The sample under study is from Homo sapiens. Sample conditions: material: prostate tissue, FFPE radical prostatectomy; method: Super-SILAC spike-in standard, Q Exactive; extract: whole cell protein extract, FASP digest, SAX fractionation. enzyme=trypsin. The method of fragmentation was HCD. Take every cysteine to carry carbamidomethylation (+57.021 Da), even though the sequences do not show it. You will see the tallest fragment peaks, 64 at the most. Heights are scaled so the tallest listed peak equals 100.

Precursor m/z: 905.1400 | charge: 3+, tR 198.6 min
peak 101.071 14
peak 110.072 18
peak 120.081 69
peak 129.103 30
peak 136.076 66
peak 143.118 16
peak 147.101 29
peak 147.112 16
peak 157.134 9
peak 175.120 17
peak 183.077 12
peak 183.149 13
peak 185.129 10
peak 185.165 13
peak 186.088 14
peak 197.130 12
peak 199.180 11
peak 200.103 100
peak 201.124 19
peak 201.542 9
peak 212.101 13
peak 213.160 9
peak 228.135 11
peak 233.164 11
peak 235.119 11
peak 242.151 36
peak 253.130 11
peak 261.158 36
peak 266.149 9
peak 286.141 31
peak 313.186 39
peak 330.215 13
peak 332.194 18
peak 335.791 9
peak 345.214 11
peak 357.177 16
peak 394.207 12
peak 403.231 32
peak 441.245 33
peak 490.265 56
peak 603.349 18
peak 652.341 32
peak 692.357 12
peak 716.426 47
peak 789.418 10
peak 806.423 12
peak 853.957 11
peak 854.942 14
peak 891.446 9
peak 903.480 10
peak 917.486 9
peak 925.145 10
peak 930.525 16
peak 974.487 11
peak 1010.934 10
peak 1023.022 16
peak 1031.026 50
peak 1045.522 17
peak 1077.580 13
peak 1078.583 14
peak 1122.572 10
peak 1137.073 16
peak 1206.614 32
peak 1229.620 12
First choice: AQLQPNPPAQLANYEFDVLISAAGGK with an M+1 precursor
Probability correct: 90%
Mods: none
Molecular formula: C122H190N32O38
Monoisotopic mass: 2711.3919 Da
Matched intensity: 69%
Cleavages seen: 16 of 25
Species: Homo sapiens
Measured neutral mass: 2712.398 Da (M+1 peak)
Order not fixed by the main ion series: A1-Q2, P5-N6, P7-A9, L11-Y14, D17-V18
Ions assigned: 101.07 [imm. Q], 120.08 [imm. F], 129.10 [y_1-H2O+], 136.08 [imm. Y], 147.11 [y_1+], 157.13 [int LA-CO], 183.08 [b_2-NH3+], 185.13 [int LA], 185.17 [int VL-CO], 186.09 [int AN], 200.10 [b_2+], 201.12 [int IS], 212.10 [int PN], 213.16 [int VL], 242.15 [int QL], 261.16 [y_3+], 266.15 [int PPA], 313.19 [b_3+], 332.19 [y_4+], 394.21 [int PPAQ], 403.23 [y_5+], 441.25 [b_4+], 490.27 [y_6+], 603.35 [y_7+], 652.34 [b_6+], 716.43 [y_8+], 917.49 [b_9+], 930.53 [y_10+], 1031.03 [y_20++], 1045.52 [b_10+], 1077.58 [y_11+], 1078.58 [y_11+ isotope], 1206.61 [y_12+]